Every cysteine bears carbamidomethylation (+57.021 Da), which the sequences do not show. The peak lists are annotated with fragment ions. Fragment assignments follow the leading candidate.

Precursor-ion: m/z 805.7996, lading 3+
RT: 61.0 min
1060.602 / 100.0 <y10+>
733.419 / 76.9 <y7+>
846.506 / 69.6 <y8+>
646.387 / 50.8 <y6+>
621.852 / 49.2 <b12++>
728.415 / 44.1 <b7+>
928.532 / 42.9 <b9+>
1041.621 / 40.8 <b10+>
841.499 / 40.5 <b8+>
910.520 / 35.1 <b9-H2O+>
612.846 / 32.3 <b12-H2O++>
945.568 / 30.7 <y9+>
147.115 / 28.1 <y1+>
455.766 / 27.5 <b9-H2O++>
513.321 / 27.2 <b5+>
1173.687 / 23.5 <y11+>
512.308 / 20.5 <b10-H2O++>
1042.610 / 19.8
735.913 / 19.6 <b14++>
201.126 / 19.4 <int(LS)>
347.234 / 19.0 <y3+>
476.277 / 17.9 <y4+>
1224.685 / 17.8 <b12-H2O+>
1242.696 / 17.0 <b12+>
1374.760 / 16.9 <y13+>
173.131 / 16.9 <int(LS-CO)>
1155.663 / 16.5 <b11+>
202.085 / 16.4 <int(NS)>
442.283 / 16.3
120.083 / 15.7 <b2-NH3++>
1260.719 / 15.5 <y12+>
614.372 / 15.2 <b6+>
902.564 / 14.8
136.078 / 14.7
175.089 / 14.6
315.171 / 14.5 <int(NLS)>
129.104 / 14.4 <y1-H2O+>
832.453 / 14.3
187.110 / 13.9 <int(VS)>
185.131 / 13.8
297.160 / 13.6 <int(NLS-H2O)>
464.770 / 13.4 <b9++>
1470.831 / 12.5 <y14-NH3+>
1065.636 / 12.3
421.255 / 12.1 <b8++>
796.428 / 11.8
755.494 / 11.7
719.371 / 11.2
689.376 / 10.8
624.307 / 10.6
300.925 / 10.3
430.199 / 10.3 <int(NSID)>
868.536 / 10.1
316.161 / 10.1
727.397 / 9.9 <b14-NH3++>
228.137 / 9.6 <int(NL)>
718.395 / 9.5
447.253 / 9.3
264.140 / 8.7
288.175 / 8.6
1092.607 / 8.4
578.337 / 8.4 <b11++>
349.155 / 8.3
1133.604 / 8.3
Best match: RVSGITNLSLNSIDVLSGLETVK (confidence 99%)
Molecular formula: C104H183N29O36
Mass error: +16.1 ppm
Intensity explained: 80%
Bond coverage: 16 of 22
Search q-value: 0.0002
Neutral mass: 2414.377 Da

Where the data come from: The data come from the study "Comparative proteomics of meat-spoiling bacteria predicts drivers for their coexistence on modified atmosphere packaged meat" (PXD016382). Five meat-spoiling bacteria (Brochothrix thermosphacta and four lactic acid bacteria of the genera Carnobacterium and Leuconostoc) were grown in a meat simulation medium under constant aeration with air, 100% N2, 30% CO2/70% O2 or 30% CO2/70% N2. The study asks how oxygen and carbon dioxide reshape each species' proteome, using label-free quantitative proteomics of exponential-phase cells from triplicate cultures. Recorded for this sample: material: bacterial cells; medium: meat simulation medium; time: exponential growth phase. The sample was digested using trypsin. For these measurements the instrument was Q Exactive HF-X and fragmentation was done by HCD.